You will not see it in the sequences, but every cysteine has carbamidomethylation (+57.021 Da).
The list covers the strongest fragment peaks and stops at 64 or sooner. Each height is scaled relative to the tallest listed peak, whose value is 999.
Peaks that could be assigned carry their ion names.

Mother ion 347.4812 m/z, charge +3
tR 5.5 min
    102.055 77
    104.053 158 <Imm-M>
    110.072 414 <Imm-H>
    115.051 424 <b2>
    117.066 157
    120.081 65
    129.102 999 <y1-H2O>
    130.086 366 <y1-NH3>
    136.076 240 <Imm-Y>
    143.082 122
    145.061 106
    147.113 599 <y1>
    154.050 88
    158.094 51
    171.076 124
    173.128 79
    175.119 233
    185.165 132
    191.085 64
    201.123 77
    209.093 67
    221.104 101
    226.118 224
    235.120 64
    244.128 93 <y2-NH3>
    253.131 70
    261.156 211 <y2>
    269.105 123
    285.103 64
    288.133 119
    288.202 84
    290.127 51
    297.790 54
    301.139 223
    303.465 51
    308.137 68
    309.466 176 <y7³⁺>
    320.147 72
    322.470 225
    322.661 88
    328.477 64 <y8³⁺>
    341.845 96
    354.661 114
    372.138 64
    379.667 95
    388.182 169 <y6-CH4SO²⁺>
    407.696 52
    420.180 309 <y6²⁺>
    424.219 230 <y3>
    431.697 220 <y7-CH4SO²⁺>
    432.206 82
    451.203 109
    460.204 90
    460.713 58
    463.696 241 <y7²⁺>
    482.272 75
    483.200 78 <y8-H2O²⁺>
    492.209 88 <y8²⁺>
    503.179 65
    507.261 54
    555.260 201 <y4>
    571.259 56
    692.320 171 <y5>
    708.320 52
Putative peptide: GGSM(ox)HMYNK
Estimated probability: 60%
Other candidates: GGSMHM(ox)YNK (prob. 40%)
These differ only in where the modification sits.
Protein: Pyruvate dehydrogenase E1 component subunit alpha (AXG93_2556s1140, A0A176VEE8); Measured neutral mass: 1039.422 Da

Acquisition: The sample under study is from Marchantia polymorpha. Experimental condition: run type: fraction series; material: thallus with rhizoids; pooled conditions: Tak-1, Tak-2, Mpfer-1, Mpmri-1; extract: strong cation exchange fractionation; fraction: SCX fraction 8. Protease for the digest: trypsin. How were the spectra acquired? On Q Exactive Plus, using HCD.